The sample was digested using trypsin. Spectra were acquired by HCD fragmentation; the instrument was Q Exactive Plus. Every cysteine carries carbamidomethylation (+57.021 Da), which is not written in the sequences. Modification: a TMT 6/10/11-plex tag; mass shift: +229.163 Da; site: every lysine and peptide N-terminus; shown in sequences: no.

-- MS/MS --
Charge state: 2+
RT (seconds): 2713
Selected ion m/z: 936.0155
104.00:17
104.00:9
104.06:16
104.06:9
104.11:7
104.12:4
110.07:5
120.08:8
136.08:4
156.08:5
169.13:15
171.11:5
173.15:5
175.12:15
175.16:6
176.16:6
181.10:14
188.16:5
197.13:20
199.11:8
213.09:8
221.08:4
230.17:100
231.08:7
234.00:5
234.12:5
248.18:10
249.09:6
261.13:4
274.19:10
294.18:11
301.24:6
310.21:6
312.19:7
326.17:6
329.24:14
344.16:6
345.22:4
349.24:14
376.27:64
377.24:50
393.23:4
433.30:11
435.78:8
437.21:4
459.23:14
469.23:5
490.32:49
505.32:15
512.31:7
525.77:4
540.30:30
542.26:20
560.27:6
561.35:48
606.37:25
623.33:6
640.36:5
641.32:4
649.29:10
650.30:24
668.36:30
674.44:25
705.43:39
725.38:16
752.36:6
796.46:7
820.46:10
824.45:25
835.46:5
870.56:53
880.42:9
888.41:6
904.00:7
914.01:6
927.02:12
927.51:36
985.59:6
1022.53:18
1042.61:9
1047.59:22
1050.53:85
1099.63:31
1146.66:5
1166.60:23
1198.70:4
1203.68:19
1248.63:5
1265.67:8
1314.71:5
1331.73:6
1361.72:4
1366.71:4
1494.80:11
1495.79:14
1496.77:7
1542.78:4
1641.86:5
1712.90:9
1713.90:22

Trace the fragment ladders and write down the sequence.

The neutral mass is 1870.016 Da for the 2+ precursor at m/z 936.0155.

The y series goes from the C-terminus, and its starting value is water plus a proton (19.018):
y1 376.27: +357.25 = K(+229.16)
y2 505.32: +129.05 = E
y3 606.37: +101.05 = T
y4 705.43: +99.06 = V
y5 820.46: +115.03 = D
y7 1047.59: +227.13 = perhaps A + R, or L/I + N, or Q + V (order unknown)
y8 1146.66: +99.07 = V
y9 1203.68: +57.02 = G
y10 1331.73: +128.05 = Q
y11 1494.80: +163.07 = Y
Last y ion to whole peptide (MH+): 376.22 = F with the terminal +229.16

b series, read from the N-terminus, beginning at a proton (1.007):
b1 377.24: +376.23 = F with the terminal +229.16
b2 540.30: +163.06 = Y
b3 668.36: +128.06 = Q
b4 725.38: +57.02 = G
b5 824.45: +99.07 = V
b? 1166.60: +342.15 = a gap that this step does not resolve
b? 1265.67: +99.07 = V
b? 1366.71: +101.04 = T
From the final b ion to the full peptide (MH+, water subtracted): 486.30 = perhaps E + K(+229.16) (order unknown)

That gives FYQGV[gap 227.13]DVTEK; these steps do not settle the rest.

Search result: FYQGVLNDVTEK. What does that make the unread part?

227.13 Da is LN, whose residues add up to 227.127.
Calculated mass 1870.024 Da; observed 1870.016 Da.

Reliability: high, 90%
Annotation:
immonium F: 120.08
immonium Y: 136.08
tag ion: 230.17
a1: 349.24
y1: 376.27
b1: 377.24
y2: 505.32
a2: 512.31
b2: 540.30
y3: 606.37
a3: 640.36
b3: 668.36
y4: 705.43
b4: 725.38
a5: 796.46
y5: 820.46
b5: 824.45
precursor-H2O²⁺: 927.02
precursor-NH3²⁺: 927.51
y7: 1047.59
y8: 1146.66
b8: 1166.60
y9: 1203.68
b9: 1265.67
y10-NH3: 1314.71
y10: 1331.73
b10: 1366.71
y11: 1494.80